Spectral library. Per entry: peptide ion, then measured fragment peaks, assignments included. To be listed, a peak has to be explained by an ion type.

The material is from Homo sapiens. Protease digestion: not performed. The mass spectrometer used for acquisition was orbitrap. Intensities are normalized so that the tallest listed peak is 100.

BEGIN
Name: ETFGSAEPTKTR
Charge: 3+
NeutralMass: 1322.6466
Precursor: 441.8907
1. 1093.565 = 16 <y10>
2. 1075.554 = 4 <y10-H2O>
3. 946.492 = 63 <y9>
4. 889.473 = 22 <y8>
5. 802.440 = 14 <y7>
6. 731.405 = 10 <y6>
7. 602.363 = 100 <y5>
8. 505.312 = 6 <y4>
9. 464.746 = 9 <y9-H2O²⁺>
10. 436.234 = 3 <y8-H2O²⁺>
11. 345.142 = 4 <GSAE internal>
12. 276.165 = 3 <y2>
13. 216.098 = 4 <GSA internal>
14. 213.088 = 7 <b2-H2O>
15. 205.097 = 4 <FG internal>
16. 203.102 = 4 <a2>
17. 201.088 = 6 <AE internal>
18. 198.088 = 10 <GSA-H2O internal>
19. 175.119 = 9 <y1>
20. 173.093 = 5 <AE-CO internal>
21. 120.081 = 73 <imm F>
22. 102.055 = 7 <a1>
END
Chance of being right: 99%

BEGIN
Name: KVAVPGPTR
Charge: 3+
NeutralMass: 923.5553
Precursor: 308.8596
1. 527.297 = 18 <y5>
2. 430.242 = 49 <y4>
3. 398.277 = 38 <b4>
4. 373.220 = 47 <y3>
5. 370.282 = 10 <a4>
6. 299.208 = 9 <b3>
7. 276.168 = 5 <y2>
8. 264.151 = 22 <y5²⁺>
9. 175.119 = 17 <y1>
10. 155.082 = 7 <PG internal>
11. 127.087 = 3 <PG-CO internal>
12. 84.081 = 46 <imm K-NH3>
13. 72.082 = 34 <imm V>
14. 70.066 = 100 <imm P>
END
Chance of being right: 99%